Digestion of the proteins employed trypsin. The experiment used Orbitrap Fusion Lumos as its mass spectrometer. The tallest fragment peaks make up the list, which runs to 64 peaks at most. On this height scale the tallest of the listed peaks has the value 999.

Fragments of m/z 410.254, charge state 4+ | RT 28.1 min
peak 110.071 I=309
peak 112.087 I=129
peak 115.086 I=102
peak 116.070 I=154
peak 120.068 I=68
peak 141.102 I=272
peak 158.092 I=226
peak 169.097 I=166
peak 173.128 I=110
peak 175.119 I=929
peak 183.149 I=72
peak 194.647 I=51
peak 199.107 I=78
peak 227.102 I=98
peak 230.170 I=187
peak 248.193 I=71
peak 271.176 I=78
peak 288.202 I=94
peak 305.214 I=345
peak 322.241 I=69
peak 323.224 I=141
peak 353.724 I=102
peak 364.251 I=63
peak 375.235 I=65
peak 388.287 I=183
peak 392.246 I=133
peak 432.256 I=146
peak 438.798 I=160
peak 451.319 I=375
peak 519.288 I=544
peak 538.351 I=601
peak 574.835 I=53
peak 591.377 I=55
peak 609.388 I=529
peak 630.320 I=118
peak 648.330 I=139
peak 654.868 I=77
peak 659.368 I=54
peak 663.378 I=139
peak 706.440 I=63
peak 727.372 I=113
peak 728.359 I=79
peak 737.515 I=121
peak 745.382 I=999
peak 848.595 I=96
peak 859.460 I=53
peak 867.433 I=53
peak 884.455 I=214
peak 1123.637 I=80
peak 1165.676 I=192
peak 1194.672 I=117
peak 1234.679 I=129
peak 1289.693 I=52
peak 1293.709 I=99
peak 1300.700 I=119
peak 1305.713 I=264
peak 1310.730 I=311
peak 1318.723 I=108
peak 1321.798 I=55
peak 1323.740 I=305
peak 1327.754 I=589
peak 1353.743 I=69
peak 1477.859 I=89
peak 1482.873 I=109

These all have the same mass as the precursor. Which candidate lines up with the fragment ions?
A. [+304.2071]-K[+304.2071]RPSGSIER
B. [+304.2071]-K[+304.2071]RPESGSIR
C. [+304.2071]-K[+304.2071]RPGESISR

Answer: B

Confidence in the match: almost certain
Interpreted peaks:
m/z 112.087: immonium R-NH3
m/z 158.092: y1-NH3
m/z 175.119: y1
m/z 271.176: y2-NH3
m/z 288.202: y2
m/z 305.214: cleaved tag
m/z 375.235: y3
m/z 432.256: y4
m/z 438.798: b2-NH3++
m/z 519.288: y5
m/z 630.320: y6-H2O
m/z 648.330: y6
m/z 727.372: y7-H2O
m/z 728.359: y7-NH3
m/z 737.515: b1
m/z 745.382: y7
m/z 884.455: y8-NH3